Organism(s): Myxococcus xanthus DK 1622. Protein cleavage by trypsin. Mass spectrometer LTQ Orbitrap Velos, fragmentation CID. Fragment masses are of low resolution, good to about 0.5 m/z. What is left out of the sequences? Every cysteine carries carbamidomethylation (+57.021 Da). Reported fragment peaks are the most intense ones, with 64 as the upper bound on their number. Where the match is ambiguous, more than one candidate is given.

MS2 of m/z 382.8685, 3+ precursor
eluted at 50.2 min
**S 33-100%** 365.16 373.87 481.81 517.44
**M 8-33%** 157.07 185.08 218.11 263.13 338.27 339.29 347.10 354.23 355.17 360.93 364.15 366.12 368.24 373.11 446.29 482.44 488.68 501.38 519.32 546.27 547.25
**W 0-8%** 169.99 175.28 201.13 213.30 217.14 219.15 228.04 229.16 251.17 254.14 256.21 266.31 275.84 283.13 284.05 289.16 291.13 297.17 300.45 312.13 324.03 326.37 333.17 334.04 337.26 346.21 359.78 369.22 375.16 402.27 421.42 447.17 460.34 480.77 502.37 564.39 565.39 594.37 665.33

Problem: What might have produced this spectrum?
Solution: IAALLDEGHAH (99%)

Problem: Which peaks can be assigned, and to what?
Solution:
- y(3) +HAH, 364.15
- y(6) +DEG, 665.33
- y(8)++ +LL, 446.29
- y(9)++ +A, 481.81
- y(10)++ +A, 517.44
- b(2) +IA, 185.08
- b(3) +A, 256.21
- b(5) +LL, 482.44
- a(2), 157.07

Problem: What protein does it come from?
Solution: Lipoprotein (MXAN_4747, Q1D364), residues 189 to 199.

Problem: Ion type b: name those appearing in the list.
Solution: b2, b3 and b5.

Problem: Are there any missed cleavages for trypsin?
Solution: The peptide contains none.

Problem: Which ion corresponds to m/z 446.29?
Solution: m/z 446.29 is identified as y(8)++, representing the last 8 residues (LLDEGHAH), charge 2+.